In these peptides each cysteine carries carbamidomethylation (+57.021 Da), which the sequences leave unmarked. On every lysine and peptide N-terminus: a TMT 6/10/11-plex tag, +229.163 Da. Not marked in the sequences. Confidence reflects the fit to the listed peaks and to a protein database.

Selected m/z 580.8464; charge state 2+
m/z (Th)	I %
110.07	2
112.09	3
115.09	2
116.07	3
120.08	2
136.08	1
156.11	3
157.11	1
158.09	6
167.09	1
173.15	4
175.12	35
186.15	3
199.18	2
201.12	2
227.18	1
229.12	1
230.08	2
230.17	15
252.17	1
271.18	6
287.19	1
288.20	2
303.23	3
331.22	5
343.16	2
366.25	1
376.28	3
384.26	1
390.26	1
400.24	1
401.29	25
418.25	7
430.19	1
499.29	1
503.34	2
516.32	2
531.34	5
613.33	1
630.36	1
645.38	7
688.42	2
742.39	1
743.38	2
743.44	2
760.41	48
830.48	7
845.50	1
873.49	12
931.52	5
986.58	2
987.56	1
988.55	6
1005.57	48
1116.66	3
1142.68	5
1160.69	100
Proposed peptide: TSLNDLLR - confident
Theoretical neutral mass: 1159.6764 Da
Mass error: +1.6 ppm
Source protein: 2,3,4,5-tetrahydropyridine-2,6-dicarboxylate N-succinyltransferase (dapD, Q0KA05)
Residues whose order the peaks leave open: none
Peak annotations:
112.09,Imm-R-NH3
157.11,y1-H2O
158.09,y1-NH3
175.12,y1
199.18,int. LL-CO
201.12,int. SL
227.18,int. LL
229.12,int. DL
230.08,int. ND
230.17,tag ion
271.18,y2-NH3
288.20,y2
303.23,a1
331.22,b1
343.16,int. LND
384.26,y3-NH3
390.26,a2
400.24,b2-H2O
401.29,y3
418.25,b2
430.19,int. SLND
499.29,y4-NH3
503.34,a3
516.32,y4
531.34,b3
613.33,y5-NH3
630.36,y5
645.38,b4
742.39,b5-H2O
743.38,b5-NH3
743.44,y6
760.41,b5
830.48,y7
845.50,a6
873.49,b6
986.58,b7
1160.69,parent

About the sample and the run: Taxonomy: Cupriavidus necator H16. Sample details: strain: H16; material: cells. Digestion: trypsin. The spectra were recorded on Q Exactive. Charge deconvolution was applied to those fragments whose charge was readable.